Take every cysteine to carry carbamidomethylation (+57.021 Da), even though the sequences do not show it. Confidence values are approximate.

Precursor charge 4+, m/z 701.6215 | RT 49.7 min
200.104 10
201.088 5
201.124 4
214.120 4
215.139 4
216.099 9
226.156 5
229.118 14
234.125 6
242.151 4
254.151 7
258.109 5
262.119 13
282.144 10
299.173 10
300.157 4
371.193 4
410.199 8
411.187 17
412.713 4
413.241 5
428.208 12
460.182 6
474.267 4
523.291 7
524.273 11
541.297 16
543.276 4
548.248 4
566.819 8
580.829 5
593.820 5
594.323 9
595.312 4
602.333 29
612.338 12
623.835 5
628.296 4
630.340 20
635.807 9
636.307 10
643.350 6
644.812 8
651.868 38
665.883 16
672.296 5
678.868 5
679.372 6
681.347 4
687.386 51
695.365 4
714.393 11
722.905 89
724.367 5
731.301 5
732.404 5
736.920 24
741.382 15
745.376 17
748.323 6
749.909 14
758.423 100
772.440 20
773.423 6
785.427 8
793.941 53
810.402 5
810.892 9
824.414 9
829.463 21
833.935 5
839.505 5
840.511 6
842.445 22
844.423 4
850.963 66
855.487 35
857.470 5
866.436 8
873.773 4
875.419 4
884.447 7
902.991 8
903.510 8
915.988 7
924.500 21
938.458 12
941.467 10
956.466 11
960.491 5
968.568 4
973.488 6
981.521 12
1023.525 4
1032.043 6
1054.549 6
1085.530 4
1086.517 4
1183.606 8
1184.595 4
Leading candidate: QAVEIAETNFNAAAAVATK[Carbamyl]AASAAASRR (85%)
Modifications: carbamylation on K19
Elemental formula: C117H195N39O41
Monoisotopic mass: 2802.4373 Da
Matched intensity: 64%
Bond coverage: 15 of 27
Marked peaks: 566.82 y(11)++ | 602.33 y(12)++ | 651.87 y(13)++ | 687.39 y(14)++ | 722.91 y(15)++ | 758.42 y(16)++ | 793.94 y(17)++ | 850.96 y(18)++ | 924.50 y(19)++ | 981.52 y(20)++ | 1032.04 y(21)++ | 200.10 b(2) | 299.17 b(3) | 541.30 b(5) | 612.34 b(6) | 741.38 b(7) | 956.47 b(9) | 593.82 y(12)-NH3++ | 643.35 y(13)-NH3++ | 678.87 y(14)-NH3++ | 714.39 y(15)-NH3++ | 749.91 y(16)-NH3++ | 785.43 y(17)-NH3++ | 915.99 y(19)-NH3++ | 1023.53 y(21)-NH3++ | 282.14 b(3)-NH3 | 411.19 b(4)-NH3 | 523.29 b(5)-H2O | 524.27 b(5)-NH3 | 594.32 b(6)-H2O | 595.31 b(6)-NH3 | 824.41 b(8)-H2O | 938.46 b(9)-H2O | 1085.53 b(10)-H2O | 1086.52 b(10)-NH3 | 1184.60 b(25)-H2O++ | 201.09 internal AE | 201.12 internal VE-CO | 214.12 internal AAA | 216.10 internal TN | 229.12 internal VE | 234.13 internal NF-CO | 242.15 internal AAV | 262.12 internal NF | 300.16 internal AVE | 413.24 internal AVEI | 679.37 y(14)-NH3++ isotope

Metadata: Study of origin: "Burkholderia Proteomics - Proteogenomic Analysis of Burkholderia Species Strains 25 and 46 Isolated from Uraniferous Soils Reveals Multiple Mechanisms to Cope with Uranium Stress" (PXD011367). Organism(s): Burkholderia sp. H5.7(2011). For digestion, trypsin was used. The experiment used Q Exactive as its mass spectrometer.